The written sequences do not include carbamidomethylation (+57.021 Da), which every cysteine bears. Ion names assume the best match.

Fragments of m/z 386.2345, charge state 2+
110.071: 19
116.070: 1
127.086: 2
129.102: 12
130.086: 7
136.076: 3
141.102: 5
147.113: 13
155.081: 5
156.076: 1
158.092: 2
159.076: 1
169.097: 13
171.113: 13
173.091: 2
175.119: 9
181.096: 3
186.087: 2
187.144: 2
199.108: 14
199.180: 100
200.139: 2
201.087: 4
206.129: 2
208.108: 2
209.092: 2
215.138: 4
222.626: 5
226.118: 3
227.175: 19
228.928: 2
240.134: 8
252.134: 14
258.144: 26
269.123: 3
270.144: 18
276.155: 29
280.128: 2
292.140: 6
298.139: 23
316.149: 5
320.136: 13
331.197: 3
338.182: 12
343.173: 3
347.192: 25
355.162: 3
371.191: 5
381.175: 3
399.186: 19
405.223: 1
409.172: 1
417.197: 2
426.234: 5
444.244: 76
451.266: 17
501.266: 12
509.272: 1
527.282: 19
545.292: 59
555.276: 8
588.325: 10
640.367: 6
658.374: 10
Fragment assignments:
| m/z | ion |
|---|---|
| 147.11 | y1 +K |
| 276.16 | y2 +E |
| 347.19 | y3 +A |
| 444.24 | y4 +P |
| 222.63 | y4²⁺ |
| 545.29 | y5 +T |
| 658.37 | y6 +I |
| 227.18 | b2 +LI |
| 129.10 | y1-H2O |
| 130.09 | y1-NH3 |
| 258.14 | y2-H2O |
| 426.23 | y4-H2O |
| 527.28 | y5-H2O |
| 640.37 | y6-H2O |
| 199.18 | a2 |
| 141.10 | int. PA-CO |
| 169.10 | int. PA |
| 171.11 | int. TP-CO |
| 173.09 | int. AE-CO |
| 181.10 | int. TP-H2O |
| 187.14 | int. IT-CO |
| 199.11 | int. TP |
| 201.09 | int. AE |
| 215.14 | int. IT |
| 252.13 | int. TPA-H2O |
| 270.14 | int. TPA |
| 280.13 | int. PAE-H2O |
| 298.14 | int. PAE |
| 399.19 | int. TPAE |
Best hit: LITPAEK, 0.99
Formula: C35H62N8O11; Calculated mass: 770.4538 Da; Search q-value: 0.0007; Neutral mass: 770.454 Da

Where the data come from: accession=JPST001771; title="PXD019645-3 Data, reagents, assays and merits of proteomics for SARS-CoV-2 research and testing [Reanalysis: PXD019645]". Experimental condition: material: cells. Proteins were proteolysed with trypsin. The instrument was Orbitrap Fusion Lumos.